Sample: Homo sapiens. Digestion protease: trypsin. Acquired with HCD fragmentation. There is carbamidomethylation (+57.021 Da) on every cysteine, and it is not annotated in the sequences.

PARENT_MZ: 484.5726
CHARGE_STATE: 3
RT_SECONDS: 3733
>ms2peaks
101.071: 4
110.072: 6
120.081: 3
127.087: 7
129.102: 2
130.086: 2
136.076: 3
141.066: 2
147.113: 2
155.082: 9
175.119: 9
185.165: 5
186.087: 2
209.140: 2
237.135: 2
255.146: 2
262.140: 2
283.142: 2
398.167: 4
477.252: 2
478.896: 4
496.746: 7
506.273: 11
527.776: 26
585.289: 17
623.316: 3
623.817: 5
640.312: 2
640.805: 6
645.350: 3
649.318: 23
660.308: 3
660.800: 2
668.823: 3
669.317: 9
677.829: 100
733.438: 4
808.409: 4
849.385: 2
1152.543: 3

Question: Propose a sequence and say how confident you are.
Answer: PGQDTQYRPSFR
Confidence: secure

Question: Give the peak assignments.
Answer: 101.071 (Imm-Q) | 120.081 (Imm-F) | 127.087 (a2) | 136.076 (Imm-Y) | 155.082 (b2) | 175.119 (y1) | 186.087 (internal GQ) | 255.146 (a3) | 283.142 (b3) | 398.167 (b4) | 477.252 (y7²⁺) | 478.896 (parent-NH3³⁺) | 506.273 (y4) | 527.776 (y8²⁺) | 585.289 (y9²⁺) | 640.312 (y10-H2O²⁺) | 640.805 (y10-NH3²⁺) | 645.350 (y5-NH3) | 649.318 (y10²⁺) | 668.823 (y11-H2O²⁺) | 669.317 (y11-NH3²⁺) | 677.829 (y11²⁺) | 808.409 (y6-NH3) | 1152.543 (y9-NH3)